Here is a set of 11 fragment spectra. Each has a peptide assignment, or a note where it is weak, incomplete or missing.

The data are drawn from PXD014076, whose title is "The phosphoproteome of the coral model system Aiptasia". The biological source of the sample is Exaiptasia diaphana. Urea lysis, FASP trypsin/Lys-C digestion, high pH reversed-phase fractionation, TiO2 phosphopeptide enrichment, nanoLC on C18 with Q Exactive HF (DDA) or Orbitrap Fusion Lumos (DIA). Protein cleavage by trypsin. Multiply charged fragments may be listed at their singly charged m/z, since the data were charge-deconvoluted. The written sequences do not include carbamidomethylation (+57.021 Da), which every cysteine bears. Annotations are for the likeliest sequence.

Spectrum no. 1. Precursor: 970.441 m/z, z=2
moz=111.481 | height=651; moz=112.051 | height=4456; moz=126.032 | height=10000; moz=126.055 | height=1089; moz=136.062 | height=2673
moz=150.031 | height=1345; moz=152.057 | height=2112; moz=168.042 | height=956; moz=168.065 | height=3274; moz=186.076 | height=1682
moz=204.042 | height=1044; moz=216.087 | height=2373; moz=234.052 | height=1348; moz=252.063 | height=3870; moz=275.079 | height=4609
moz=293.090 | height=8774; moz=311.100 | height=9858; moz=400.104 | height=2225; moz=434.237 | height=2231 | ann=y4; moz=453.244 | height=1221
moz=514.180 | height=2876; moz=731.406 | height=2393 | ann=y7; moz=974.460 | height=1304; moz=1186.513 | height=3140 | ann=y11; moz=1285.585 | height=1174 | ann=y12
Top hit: DSPNLQVSNSS[Phospho]PTVTASR [40%] or DSPNLQVSNS[Phospho]SPTVTASR [10%] or DSPNLQVS[Phospho]NSSPTVTASR [10%]
The fragments leave the site open.
Precursor neutral mass: 1938.867 Da

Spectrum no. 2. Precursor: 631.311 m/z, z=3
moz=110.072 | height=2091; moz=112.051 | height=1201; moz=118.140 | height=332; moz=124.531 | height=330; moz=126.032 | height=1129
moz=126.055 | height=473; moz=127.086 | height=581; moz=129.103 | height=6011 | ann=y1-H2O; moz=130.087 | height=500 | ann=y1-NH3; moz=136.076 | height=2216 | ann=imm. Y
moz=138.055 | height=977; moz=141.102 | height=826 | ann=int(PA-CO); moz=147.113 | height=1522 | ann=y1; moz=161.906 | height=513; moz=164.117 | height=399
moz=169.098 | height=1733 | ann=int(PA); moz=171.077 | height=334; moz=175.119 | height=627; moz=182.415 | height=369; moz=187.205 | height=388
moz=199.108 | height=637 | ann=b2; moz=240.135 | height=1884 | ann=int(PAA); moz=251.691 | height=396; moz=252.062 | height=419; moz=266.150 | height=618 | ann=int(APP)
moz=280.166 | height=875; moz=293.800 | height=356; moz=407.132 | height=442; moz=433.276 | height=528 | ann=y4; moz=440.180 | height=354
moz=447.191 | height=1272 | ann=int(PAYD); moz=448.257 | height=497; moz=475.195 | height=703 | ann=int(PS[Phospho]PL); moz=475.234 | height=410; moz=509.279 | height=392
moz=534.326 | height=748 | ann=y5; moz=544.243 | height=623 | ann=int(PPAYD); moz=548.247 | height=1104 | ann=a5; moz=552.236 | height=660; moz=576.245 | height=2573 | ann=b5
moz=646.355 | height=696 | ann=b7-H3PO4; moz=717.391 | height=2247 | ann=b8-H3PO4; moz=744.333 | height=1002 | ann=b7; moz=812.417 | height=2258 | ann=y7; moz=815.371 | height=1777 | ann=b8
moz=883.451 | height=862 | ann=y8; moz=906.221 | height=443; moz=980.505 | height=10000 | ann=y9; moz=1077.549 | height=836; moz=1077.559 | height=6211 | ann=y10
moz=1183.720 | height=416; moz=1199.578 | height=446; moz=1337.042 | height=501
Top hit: TPS[Phospho]PLPAAPPAYDTSAKK [95%] or T[Phospho]PSPLPAAPPAYDTSAKK [5%]
The fragments leave the site open.
Molecular formula: C82H131N20O29P
Monoisotopic mass: 1890.9128 Da
Precursor neutral mass: 1890.911 Da

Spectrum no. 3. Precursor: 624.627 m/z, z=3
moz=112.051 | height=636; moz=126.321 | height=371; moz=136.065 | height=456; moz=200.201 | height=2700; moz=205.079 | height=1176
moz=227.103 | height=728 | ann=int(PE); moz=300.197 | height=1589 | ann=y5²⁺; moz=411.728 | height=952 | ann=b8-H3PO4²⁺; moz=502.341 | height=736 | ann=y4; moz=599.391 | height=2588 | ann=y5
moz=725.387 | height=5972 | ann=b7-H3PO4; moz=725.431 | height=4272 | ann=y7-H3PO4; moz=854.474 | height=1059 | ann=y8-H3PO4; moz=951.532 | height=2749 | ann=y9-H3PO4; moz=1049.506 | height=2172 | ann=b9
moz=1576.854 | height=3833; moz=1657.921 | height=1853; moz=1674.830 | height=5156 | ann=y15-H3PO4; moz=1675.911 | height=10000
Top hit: VS[Phospho]ERLSAPEGS[Phospho]PILTR [45%] or VSERLS[Phospho]APEGS[Phospho]PILTR [40%]
The fragments leave the site open.
Precursor neutral mass: 1870.859 Da

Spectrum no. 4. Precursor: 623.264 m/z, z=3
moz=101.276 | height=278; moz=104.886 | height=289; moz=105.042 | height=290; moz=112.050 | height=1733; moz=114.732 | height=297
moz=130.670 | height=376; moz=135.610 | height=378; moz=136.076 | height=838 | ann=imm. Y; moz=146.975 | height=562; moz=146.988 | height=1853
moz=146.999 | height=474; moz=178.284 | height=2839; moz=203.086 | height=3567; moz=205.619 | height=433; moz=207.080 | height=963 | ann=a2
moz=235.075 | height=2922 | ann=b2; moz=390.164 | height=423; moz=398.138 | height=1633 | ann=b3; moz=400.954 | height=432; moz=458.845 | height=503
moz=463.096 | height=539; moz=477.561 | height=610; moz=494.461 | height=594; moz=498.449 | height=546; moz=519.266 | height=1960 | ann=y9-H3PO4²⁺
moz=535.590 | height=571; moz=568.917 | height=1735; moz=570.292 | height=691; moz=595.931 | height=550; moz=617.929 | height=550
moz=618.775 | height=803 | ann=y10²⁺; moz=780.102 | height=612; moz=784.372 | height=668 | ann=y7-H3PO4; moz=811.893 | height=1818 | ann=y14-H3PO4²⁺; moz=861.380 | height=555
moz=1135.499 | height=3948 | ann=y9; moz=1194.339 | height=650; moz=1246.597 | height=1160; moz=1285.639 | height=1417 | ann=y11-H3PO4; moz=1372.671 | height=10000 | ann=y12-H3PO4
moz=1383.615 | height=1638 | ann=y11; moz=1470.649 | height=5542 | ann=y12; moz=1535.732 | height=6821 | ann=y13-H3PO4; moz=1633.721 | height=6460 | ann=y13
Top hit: M[Oxidation]SYSFTPRPNSQNS[Phospho]R [55%] or M[Oxidation]SYSFTPRPNS[Phospho]QNSR [40%]
The fragments leave the site open.
Precursor neutral mass: 1866.770 Da

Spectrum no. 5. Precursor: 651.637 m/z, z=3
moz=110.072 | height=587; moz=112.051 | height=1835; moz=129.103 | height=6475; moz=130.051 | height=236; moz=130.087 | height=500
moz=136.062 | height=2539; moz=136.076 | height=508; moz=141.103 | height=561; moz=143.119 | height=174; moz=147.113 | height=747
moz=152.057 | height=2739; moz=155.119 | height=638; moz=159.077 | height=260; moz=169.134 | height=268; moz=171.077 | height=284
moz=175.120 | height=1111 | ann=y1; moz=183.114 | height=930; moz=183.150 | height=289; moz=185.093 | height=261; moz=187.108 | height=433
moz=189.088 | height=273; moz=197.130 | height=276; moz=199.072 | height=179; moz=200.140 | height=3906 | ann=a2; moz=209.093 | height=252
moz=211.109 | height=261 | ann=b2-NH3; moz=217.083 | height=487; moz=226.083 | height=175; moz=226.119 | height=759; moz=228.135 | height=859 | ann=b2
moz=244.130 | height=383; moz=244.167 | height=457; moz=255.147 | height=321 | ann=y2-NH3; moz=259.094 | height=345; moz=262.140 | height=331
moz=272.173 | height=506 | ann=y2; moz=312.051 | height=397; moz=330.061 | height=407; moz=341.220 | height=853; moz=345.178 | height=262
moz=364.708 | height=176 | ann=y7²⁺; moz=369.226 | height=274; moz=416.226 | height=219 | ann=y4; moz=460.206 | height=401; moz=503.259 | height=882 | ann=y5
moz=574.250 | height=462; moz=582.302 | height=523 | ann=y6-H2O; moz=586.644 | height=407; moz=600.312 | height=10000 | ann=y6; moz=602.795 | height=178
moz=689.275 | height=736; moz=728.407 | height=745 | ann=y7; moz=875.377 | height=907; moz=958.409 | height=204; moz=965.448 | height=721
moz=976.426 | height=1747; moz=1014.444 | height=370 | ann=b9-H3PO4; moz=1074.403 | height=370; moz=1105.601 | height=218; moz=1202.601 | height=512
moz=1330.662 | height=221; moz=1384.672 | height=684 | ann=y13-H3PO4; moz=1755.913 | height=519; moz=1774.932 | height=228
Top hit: INDKS[Phospho]SEEELKPSGSPR [55%] or INDKSS[Phospho]EEELKPSGSPR [45%]
The fragments leave the site open.
Precursor neutral mass: 1951.889 Da

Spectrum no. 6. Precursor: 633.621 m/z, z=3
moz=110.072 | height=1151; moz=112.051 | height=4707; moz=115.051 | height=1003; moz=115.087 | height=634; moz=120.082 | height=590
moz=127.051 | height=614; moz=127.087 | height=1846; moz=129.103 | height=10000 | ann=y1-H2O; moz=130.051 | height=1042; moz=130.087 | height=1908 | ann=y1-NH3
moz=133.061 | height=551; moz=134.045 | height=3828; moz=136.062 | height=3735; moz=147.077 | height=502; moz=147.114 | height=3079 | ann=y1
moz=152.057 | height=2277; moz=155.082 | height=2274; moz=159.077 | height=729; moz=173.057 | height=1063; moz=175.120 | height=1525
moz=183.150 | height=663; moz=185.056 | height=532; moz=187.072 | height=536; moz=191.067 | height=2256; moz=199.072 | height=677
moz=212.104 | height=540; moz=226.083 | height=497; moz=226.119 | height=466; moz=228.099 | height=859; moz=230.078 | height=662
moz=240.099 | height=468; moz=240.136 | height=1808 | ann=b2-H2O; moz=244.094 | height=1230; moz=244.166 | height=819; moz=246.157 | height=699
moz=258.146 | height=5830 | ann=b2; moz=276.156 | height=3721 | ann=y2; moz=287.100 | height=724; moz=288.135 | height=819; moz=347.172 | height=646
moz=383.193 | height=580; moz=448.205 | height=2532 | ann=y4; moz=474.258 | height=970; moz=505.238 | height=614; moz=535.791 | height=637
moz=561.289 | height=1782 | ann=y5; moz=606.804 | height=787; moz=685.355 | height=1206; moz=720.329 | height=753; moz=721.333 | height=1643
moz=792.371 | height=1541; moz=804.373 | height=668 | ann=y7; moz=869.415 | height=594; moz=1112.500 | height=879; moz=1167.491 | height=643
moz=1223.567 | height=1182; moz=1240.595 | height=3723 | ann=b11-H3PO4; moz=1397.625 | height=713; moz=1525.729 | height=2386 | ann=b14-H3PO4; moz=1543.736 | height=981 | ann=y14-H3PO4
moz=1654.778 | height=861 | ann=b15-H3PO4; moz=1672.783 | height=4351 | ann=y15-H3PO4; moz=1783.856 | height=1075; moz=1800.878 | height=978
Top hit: KEQRIS[Phospho]SGENEIGDEK [50%] or KEQRISS[Phospho]GENEIGDEK [40%]
The fragments leave the site open.
Precursor neutral mass: 1897.841 Da

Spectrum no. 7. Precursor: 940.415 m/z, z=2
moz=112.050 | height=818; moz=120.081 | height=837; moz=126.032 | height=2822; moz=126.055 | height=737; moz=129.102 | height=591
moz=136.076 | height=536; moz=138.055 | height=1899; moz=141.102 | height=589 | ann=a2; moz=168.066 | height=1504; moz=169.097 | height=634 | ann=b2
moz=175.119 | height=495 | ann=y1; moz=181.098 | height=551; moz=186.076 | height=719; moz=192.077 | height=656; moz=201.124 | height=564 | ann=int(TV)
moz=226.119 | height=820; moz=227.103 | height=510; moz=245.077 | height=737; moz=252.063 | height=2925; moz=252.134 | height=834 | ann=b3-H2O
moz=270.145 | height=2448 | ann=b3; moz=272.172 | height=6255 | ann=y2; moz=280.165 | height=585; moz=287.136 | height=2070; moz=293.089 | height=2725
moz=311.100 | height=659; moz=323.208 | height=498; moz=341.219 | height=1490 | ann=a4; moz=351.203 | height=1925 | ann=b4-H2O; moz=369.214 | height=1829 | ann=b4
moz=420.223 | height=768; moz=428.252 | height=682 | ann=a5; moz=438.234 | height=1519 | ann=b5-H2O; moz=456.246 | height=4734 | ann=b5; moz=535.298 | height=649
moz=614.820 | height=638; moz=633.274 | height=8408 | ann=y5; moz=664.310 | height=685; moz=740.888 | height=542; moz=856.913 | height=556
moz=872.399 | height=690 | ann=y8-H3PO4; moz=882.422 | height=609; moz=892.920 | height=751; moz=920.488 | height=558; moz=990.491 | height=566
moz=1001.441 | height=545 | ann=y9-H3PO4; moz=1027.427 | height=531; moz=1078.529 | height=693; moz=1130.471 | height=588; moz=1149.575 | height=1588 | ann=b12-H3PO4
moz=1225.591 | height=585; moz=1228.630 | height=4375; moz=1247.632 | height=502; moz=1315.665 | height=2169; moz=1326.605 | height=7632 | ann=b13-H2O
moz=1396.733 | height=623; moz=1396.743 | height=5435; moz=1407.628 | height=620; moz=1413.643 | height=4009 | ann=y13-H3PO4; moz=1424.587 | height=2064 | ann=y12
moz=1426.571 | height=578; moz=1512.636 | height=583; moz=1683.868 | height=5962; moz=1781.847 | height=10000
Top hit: APTVSPVEEVS[Phospho]APPS[Phospho]PR [99%]
Molecular formula: C75H124N20O32P2
Monoisotopic mass: 1878.8166 Da
Precursor neutral mass: 1878.815 Da

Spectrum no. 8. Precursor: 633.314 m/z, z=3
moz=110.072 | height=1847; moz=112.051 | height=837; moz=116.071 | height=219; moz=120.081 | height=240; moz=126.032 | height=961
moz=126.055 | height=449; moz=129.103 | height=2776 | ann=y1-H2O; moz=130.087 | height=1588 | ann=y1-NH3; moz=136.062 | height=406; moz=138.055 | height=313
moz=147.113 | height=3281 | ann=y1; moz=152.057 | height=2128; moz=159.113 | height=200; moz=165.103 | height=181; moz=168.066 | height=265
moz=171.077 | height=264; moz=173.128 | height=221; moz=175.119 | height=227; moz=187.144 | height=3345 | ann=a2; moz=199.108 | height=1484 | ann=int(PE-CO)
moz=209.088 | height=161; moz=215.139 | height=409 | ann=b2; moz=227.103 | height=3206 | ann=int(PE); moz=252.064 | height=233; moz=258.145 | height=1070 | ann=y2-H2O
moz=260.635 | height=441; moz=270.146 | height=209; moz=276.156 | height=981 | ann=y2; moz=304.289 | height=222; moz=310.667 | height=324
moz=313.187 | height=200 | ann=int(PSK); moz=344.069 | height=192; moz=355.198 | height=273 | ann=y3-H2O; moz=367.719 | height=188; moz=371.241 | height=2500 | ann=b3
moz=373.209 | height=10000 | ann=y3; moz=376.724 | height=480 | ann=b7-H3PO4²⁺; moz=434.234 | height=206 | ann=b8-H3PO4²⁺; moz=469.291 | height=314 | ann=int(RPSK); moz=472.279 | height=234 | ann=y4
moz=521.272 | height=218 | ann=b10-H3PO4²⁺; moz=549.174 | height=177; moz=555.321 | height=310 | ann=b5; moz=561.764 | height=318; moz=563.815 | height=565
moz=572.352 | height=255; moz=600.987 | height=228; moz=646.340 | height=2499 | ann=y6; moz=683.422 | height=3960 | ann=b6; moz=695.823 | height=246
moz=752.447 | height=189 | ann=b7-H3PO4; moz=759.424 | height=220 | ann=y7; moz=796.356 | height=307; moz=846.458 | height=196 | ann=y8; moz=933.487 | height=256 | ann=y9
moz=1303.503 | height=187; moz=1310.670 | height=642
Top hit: TIRPSKS[Phospho]DSSLSSVPEK [90%] or TIRPS[Phospho]KSDSSLSSVPEK [5%]
The fragments leave the site open.
Molecular formula: C76H133N22O32P
Monoisotopic mass: 1896.9194 Da
Precursor neutral mass: 1896.920 Da

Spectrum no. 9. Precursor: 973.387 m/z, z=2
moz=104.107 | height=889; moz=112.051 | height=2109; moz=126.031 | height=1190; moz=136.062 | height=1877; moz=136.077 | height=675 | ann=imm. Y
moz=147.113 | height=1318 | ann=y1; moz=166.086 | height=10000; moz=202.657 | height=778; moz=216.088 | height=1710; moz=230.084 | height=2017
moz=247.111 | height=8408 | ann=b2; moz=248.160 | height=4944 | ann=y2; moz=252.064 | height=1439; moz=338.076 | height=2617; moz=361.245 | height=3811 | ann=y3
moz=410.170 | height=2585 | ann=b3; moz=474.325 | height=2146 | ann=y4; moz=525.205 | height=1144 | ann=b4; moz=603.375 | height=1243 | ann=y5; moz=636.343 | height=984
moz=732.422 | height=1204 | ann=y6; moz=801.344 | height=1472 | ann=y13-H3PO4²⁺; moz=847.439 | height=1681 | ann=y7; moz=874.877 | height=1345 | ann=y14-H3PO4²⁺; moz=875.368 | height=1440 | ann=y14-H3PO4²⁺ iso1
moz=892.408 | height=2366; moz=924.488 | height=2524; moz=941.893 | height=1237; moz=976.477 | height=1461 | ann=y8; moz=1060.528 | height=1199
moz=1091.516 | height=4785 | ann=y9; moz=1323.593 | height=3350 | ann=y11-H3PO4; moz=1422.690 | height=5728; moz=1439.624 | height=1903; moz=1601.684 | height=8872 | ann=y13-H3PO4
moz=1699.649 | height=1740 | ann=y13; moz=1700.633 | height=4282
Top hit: VM[Oxidation]YDS[Phospho]YDEDEEIITK [99%]
Molecular formula: C80H121N16O36PS
Monoisotopic mass: 1944.7588 Da
Precursor neutral mass: 1944.759 Da

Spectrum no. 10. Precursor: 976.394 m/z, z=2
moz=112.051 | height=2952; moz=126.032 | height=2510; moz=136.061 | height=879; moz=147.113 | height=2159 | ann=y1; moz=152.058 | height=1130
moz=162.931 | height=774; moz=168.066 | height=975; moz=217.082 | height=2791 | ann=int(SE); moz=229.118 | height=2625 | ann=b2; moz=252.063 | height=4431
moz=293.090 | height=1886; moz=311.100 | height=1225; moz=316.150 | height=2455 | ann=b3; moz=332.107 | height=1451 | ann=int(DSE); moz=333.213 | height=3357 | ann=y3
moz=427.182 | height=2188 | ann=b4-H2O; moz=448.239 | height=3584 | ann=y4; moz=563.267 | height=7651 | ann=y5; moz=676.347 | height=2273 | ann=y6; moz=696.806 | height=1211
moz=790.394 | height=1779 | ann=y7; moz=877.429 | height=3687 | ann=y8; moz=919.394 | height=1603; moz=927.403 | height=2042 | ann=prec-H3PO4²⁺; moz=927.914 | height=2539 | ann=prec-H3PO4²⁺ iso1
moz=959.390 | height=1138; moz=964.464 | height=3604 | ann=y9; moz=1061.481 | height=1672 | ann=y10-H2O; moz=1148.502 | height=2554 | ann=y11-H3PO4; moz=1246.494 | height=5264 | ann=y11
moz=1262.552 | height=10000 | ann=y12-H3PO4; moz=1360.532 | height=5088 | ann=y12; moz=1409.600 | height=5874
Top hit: IDSEFNS[Phospho]DSSNLDDSVK [90%] or IDSEFNSDS[Phospho]SNLDDSVK [10%]
The fragments leave the site open.
Molecular formula: C76H119N20O38P
Monoisotopic mass: 1950.7732 Da
Precursor neutral mass: 1950.773 Da

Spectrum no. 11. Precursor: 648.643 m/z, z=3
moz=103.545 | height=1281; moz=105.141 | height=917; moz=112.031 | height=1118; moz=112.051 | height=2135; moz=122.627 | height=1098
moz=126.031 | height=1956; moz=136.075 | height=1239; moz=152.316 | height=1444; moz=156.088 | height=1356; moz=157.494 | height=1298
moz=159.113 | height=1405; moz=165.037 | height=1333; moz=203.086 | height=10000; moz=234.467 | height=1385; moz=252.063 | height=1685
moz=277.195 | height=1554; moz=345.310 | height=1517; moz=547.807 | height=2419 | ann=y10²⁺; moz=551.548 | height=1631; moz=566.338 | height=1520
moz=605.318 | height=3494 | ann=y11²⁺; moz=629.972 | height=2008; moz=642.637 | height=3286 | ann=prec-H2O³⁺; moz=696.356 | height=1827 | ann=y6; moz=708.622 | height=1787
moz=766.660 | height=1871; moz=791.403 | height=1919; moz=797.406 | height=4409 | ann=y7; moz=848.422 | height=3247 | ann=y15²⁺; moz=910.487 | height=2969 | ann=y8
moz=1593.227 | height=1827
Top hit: M[Oxidation]TDEEIDALITGHVNNR [90%]
Molecular formula: C79H130N24O31S
Monoisotopic mass: 1942.9055 Da
Precursor neutral mass: 1942.907 Da